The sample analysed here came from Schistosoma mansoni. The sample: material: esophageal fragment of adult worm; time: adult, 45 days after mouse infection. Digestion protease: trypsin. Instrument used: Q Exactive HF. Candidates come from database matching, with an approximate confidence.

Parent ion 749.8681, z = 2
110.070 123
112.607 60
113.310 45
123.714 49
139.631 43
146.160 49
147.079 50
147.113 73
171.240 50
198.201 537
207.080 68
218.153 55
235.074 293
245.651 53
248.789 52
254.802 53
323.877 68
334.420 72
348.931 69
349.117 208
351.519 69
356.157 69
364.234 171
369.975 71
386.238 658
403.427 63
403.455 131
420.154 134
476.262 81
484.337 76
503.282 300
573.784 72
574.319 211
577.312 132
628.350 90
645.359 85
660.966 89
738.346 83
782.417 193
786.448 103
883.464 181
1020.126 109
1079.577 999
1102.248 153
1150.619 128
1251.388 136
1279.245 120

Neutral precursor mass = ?
In daltons, 1497.722, from (m/z − 1.00728) × 2.

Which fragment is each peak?
m/z 147.11: y1 +K
m/z 503.28: y5
m/z 574.32: y6 +A
m/z 645.36: y7 +A
m/z 782.42: y8 +H
m/z 883.46: y9 +T
m/z 1079.58: y11 +PV
m/z 1150.62: y12 +A
m/z 235.07: b2 +M[+15.9949]S
m/z 349.12: b3 +N
m/z 420.15: b4 +A
m/z 356.16: b4-CH4SO
m/z 207.08: a2
m/z 577.31: internal PVTHAA
m/z 110.07: imm H

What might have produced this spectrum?
M[+15.9949]SNAPVTHAAPTGTK 99%